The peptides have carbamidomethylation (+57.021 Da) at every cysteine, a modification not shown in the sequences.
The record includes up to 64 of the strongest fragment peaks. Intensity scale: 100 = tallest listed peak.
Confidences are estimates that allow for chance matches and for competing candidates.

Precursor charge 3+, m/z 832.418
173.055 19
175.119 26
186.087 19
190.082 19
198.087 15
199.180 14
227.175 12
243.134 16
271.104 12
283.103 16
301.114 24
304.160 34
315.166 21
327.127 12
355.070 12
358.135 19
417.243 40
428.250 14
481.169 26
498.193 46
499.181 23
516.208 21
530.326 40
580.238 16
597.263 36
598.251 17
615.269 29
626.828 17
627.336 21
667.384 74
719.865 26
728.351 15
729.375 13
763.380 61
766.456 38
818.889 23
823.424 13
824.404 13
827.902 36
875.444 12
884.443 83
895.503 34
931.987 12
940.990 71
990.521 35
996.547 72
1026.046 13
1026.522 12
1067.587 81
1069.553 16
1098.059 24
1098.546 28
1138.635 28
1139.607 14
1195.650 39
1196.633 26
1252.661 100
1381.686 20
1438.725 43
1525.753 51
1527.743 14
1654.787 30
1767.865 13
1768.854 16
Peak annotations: b2+ 173.055 | y1+ 175.119 | internal GQ 186.087 | internal IL-CO 199.180 | internal IL 227.175 | internal LE 243.134 | b3-H2O+ 283.103 | b3+ 301.114 | y2+ 304.160 | internal GSAV 315.166 | b4+ 358.135 | y3+ 417.243 | b6-H2O+ 498.193 | b6-NH3+ 499.181 | b6+ 516.208 | y4+ 530.326 | b7-H2O+ 597.263 | b7-NH3+ 598.251 | b7+ 615.269 | y12++ 626.828 | y5+ 667.384 | y14++ 719.865 | b8+ 728.351 | y15++ 763.380 | y6+ 766.456 | y16-H2O++ 818.889 | b9-H2O+ 823.424 | b9-NH3+ 824.404 | y16++ 827.902 | y17-H2O++ 875.444 | y17++ 884.443 | y7+ 895.503 | y18-H2O++ 931.987 | y18++ 940.990 | y19++ 990.521 | y8+ 996.547 | y20++ 1026.046 | y9+ 1067.587 | y21++ 1069.553 | y22++ 1098.059 | y10+ 1138.635 | y11+ 1195.650 | y12+ 1252.661 | y13+ 1381.686 | y14+ 1438.725 | y15+ 1525.753 | y16+ 1654.787 | y17+ 1767.865 | y17+ 13C 1768.854
Proposed sequence: DGQGSAVILESGEGGAATEVHLIER, very strong, 99%
Modified residues: none | Molecular formula: C104H171N31O40 | Bonds covered: 23 of 24 | Protein's organism: Bacillus atrophaeus | Observed mass: 2494.232 Da

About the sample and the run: Sample species: Bacillus atrophaeus ATCC 9372. Conditions of this sample: strain: ATCC 9372; material: spores; extract: SDS-PAGE single band, trypsin digest. Protein cleavage by trypsin. Recorded on Q Exactive HF.